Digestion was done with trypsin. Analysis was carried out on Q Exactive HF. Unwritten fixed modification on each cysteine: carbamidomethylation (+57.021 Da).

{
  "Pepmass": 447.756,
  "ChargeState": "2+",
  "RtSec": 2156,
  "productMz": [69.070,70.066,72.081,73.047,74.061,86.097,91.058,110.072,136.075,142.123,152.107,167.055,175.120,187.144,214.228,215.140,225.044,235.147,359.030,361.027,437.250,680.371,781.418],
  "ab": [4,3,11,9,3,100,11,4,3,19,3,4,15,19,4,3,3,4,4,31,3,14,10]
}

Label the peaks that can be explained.
175.120 y1 +R | 437.250 y3 +YV | 680.371 y6 +GSV | 781.418 y7 +T | 215.140 b2 +IT | 187.144 a2 | 72.081 Imm-V | 74.061 Imm-T | 86.097 Imm-L/I | 136.075 Imm-Y

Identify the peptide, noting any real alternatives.
* ITGSVYVR [confident]

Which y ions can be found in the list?
y1, y3, y6 and y7.

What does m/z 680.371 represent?
Peak m/z 680.371 -> y6: the last 6 residues (GSVYVR), charge 1+.

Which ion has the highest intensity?
You are looking at Imm-L/I at m/z 86.097, which corresponds to the immonium ion of leucine or isoleucine.